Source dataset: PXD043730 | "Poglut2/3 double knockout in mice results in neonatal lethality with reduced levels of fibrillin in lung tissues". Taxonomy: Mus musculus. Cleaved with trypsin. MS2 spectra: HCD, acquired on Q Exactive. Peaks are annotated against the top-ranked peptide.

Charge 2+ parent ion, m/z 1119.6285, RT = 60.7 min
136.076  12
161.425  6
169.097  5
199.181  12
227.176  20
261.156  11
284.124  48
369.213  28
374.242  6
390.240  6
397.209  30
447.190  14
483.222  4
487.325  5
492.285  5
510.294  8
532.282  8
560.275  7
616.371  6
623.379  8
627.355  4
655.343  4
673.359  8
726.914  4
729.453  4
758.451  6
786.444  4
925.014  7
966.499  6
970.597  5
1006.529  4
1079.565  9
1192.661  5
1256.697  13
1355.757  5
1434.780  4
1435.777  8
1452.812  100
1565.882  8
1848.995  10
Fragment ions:
y2	261.156
y3	374.242
y4	487.325
y5	616.371
y6	729.453
y8	970.597
y11	1256.697
y12	1355.757
y13	1452.812
y13++	726.914
y14	1565.882
y17	1848.995
y17++	925.014
b2	227.176
b3	390.240
b6	673.359
b7	786.444
y13-NH3	1435.777
b6-H2O	655.343
a2	199.181
a7	758.451
internal PA	169.097
internal PAD	284.124
internal PADI	397.209
internal YPAD	447.190
internal PVGND	483.222
imm Y	136.076
ID: LLYPADIPVGNDQLLELLNK
Chance of being right: 99%
Calculated monoisotopic mass: 2237.2307 Da
Bonds covered: 12 of 19
Measured neutral mass: 2237.242 Da
Order taken from the database: P4-D6, G10-D12, Q13-L14, N19-K20